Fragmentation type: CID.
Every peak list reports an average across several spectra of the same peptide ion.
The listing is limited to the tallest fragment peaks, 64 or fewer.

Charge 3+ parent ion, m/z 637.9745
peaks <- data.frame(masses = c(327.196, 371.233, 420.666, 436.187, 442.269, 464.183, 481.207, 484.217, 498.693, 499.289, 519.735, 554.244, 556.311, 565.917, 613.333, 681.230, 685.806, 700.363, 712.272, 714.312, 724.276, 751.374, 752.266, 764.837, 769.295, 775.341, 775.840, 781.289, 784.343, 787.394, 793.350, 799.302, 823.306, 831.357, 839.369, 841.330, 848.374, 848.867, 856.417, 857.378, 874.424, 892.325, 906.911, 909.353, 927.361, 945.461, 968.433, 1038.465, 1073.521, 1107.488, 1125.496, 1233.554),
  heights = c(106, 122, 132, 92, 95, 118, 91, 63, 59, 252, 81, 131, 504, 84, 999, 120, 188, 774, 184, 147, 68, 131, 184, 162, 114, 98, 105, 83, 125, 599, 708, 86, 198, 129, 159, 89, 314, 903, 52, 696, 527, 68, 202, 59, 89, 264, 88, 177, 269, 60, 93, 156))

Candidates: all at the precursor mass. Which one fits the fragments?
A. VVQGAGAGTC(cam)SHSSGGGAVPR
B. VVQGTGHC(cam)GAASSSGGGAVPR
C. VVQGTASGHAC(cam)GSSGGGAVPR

Candidate B: VVQGTGHC(cam)GAASSSGGGAVPR.

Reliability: very high
Peak annotations:
327.196	b3
371.233	y3
442.269	y4
484.217	b10++
499.289	y5
519.735	b11++
554.244	b12-H2O++
556.311	y6
613.333	y7
685.806	y15++
700.363	y8
714.312	y16++
764.837	y17++
784.343	y18-H2O++
787.394	y9
793.350	y18++
839.369	b8
848.374	y19-H2O++
848.867	y19-NH3++
856.417	y10-H2O
857.378	y19++
874.424	y10
906.911	y20++
945.461	y11
1038.465	b11
1073.521	y13
1107.488	b12-H2O
1125.496	b12
1233.554	y14